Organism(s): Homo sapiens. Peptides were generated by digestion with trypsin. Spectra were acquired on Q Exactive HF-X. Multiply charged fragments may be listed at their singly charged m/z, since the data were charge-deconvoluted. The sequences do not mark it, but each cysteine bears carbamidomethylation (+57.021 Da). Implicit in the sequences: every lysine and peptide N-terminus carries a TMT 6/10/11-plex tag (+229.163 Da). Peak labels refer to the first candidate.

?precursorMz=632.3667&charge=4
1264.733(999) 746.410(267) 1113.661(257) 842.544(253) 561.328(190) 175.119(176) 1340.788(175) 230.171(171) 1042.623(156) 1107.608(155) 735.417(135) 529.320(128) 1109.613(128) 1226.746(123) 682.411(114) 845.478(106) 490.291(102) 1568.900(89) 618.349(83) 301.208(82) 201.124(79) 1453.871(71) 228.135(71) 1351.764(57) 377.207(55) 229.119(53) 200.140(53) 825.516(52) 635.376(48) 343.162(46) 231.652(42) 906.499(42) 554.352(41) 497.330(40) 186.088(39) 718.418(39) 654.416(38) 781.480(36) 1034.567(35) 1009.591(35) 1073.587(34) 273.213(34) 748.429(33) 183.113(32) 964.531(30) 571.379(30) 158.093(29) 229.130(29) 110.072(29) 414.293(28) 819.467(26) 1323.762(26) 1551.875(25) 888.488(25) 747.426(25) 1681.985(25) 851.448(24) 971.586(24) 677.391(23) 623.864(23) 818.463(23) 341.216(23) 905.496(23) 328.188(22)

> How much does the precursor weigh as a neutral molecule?
The neutral mass is 2525.438 Da, from (m/z − 1.00728) × 4.

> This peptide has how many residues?
19 residues.

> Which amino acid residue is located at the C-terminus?
Arginine, written R.

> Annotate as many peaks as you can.
y1-NH3: 158.093
y1: 175.119
GQ internal: 186.088
QV-CO internal: 200.140
LD-CO internal: 201.124
QV internal: 228.135
LD internal: 229.119
cleaved tag: 230.171
VLD internal: 328.188
DIN internal: 343.162
b1: 377.207
b2: 490.291
b3-CH4SO: 497.330
b4-CH4SO: 554.352
b3: 561.328
KVN internal: 571.379
b4: 618.349
b5-CH4SO: 682.411
a5: 718.418
b5: 746.410
b6-CH4SO: 781.480
y5-NH3: 825.516
y5: 842.544
b6: 845.478
y6: 971.586
b8-CH4SO: 1009.591
y7: 1042.623
b8: 1073.587
y8: 1113.661
y9: 1226.746
y10-NH3: 1323.762
y10: 1340.788
y11: 1453.871
y12-NH3: 1551.875
y12: 1568.900
y13: 1681.985

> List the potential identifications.
1) M(ox)IAGQVLDINLAAEPKVNR	very high

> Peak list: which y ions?
y1, y5, y6, y7, y8, y9, y10, y11, y12 and y13.

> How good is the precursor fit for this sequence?
From the calculated m/z, 632.3674, an error of -1.1 ppm follows.

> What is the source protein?
Heterogeneous nuclear ribonucleoproteins C1/C2 (HNRNPC, P07910), residues 74 to 92.

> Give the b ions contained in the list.
b1, b2, b3, b4, b5, b6 and b8.